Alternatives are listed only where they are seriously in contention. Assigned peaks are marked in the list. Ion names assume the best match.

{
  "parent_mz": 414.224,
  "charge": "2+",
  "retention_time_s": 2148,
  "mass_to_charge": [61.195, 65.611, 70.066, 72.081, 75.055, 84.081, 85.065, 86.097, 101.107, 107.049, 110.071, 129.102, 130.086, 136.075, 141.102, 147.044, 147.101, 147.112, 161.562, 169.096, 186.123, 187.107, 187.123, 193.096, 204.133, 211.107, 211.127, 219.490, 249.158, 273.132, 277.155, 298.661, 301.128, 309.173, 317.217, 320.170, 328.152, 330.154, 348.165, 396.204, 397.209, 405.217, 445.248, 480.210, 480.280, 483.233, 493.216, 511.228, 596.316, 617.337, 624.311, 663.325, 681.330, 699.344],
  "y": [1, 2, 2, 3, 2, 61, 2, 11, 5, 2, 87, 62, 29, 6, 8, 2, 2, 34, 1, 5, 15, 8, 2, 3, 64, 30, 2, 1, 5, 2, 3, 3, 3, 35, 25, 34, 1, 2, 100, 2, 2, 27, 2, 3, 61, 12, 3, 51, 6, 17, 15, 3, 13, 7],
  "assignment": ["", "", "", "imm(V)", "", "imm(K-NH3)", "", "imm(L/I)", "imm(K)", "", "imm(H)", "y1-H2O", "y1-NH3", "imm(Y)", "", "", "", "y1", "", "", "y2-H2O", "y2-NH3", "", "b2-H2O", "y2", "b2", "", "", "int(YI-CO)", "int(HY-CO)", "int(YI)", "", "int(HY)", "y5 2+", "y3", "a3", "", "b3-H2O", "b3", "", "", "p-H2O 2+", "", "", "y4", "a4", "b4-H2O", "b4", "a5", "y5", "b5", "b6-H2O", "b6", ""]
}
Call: (-17.03)-QVHYIGK
Est. probability: 0.70
Precursor neutral mass: 826.433 Da

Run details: The origin of the sample is Homo sapiens. The sample: strain: HEK293T; material: immunoprecipitated Flag-tagged G6PD (gel band); extract: anti-Flag immunoprecipitation, in-gel tryptic digest. Protein cleavage by trypsin. Spectra were recorded on Q Exactive using HCD fragmentation.